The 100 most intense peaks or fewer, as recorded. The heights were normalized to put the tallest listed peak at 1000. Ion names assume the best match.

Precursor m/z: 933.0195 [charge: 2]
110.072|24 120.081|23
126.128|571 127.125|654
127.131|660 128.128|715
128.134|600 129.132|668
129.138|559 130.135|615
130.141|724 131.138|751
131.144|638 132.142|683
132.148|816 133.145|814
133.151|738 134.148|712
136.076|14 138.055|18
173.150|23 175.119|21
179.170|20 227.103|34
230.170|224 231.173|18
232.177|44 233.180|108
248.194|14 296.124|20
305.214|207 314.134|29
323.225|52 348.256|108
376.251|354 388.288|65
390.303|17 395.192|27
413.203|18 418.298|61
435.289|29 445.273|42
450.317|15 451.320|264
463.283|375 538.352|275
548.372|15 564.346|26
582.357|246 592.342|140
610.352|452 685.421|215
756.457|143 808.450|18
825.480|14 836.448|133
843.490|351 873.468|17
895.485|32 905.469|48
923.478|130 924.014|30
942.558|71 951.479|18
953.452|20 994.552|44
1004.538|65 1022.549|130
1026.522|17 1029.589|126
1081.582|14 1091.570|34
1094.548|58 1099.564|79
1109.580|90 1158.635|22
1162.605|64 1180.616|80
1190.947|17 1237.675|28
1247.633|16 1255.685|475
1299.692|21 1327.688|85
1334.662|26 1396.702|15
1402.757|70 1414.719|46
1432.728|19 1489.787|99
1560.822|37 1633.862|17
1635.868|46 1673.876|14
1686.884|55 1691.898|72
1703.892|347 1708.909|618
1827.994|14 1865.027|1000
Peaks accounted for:
120.081,imm F
126.128,reporter ion
127.125,reporter ion
127.131,reporter ion
128.128,reporter ion
128.134,reporter ion
129.132,reporter ion
129.138,reporter ion
130.135,reporter ion
130.141,reporter ion
131.138,reporter ion
131.144,reporter ion
132.142,reporter ion
132.148,reporter ion
133.145,reporter ion
133.151,reporter ion
134.148,reporter ion
227.103,internal PE
296.124,internal PES-H2O
305.214,whole tag
314.134,internal PES
348.256,a1
376.251,b1
413.203,internal PESV
435.289,a2
445.273,b2-H2O
451.320,y1
463.283,b2
538.352,y2
582.357,a3
592.342,b3-H2O
610.352,b3
685.421,y3
756.457,y4
808.450,a5
825.480,y5-H2O
836.448,b5
843.490,y5
895.485,a6
905.469,b6-H2O
923.478,b6
924.014,precursor-H2O^2
942.558,y6
994.552,a7
1004.538,b7-H2O
1022.549,b7
1029.589,y7
1081.582,a8
1091.570,b8-H2O
1109.580,b8
1158.635,y8
1162.605,b9-H2O
1180.616,b9
1237.675,y9-H2O
1255.685,y9
1299.692,a10
1327.688,b10
1396.702,b11-H2O
1402.757,y10
1414.719,b11
1489.787,y11
1865.027,precursor
Sequences that fit: {"[TMTpro]-ASFPESVSAFSK[TMTpro]": "high"}
Error: +0.9 ppm | Backbone bonds with an ion: 11 of 11 | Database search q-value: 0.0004 | From protein: Sorbin and SH3 domain-containing protein 2 isoform X1 (SORBS2, A0A9F5MUI1) | Residues: 1153-1164 | Observed mass: 1864.024 Da

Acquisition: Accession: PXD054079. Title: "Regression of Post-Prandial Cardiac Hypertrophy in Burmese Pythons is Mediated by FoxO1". The biological source of the sample is Python bivittatus. Experimental condition: material: heart ventricle tissue; mixed: pooled feeding timepoints (TMT multiplex). Proteins were digested with trypsin. Which instrument? Q Exactive HF-X. Where isotope peaks gave a fragment's charge, it was converted to its singly charged m/z.